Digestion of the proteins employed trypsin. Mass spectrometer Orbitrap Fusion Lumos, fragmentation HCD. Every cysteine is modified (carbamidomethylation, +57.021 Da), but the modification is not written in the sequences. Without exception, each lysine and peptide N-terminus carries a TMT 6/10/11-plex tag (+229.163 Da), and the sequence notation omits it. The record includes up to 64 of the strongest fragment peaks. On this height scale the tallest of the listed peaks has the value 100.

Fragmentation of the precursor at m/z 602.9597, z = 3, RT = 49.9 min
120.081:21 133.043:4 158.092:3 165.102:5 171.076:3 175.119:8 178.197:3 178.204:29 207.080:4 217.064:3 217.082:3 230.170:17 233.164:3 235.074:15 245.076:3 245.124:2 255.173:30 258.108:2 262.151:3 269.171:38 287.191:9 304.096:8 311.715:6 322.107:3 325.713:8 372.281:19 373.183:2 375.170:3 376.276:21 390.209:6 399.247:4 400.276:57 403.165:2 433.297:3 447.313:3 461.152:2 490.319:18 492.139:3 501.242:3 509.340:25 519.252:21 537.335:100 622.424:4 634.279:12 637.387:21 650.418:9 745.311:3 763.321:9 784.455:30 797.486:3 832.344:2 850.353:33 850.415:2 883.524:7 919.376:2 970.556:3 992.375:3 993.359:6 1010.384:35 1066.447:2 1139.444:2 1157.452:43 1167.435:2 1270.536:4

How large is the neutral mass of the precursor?
Result 1805.857 Da; calc: (m/z − 1.00728) × 3.

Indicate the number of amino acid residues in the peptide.
Peptide length = 13 residues.

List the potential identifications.
GLHIFCSEDEQSR - high, 99%

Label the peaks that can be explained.
- 175.119: y1 +R
- 262.151: y2 +S
- 390.209: y3 +Q
- 519.252: y4 +E
- 634.279: y5 +D
- 763.321: y6 +E
- 850.353: y7 +S
- 1010.384: y8 +C
- 1157.452: y9 +F
- 1270.536: y10 +I
- 287.191: b1 +G
- 400.276: b2 +L
- 537.335: b3 +H
- 269.171: b3 2+
- 650.418: b4 +I
- 325.713: b4 2+
- 797.486: b5 +F
- 399.247: b5 2+
- 158.092: y1-NH3
- 245.124: y2-NH3
- 373.183: y3-NH3
- 501.242: y4-H2O
- 745.311: y6-H2O
- 832.344: y7-H2O
- 992.375: y8-H2O
- 993.359: y8-NH3
- 1139.444: y9-H2O
- 372.281: a2
- 509.340: a3
- 622.424: a4
- 217.082: internal-SE
- 245.076: internal-ED
- 258.108: internal-EQ
- 461.152: internal-SEDE
- 492.139: internal-CSED
- 120.081: F immonium
- 133.043: C(cam) immonium
- 230.170: intact tag

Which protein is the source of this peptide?
Growth factor receptor-bound protein 7 (Grb7, Q03160), residues 317 to 329.

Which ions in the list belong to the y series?
y1, y2, y3, y4, y5, y6, y7, y8, y9 and y10.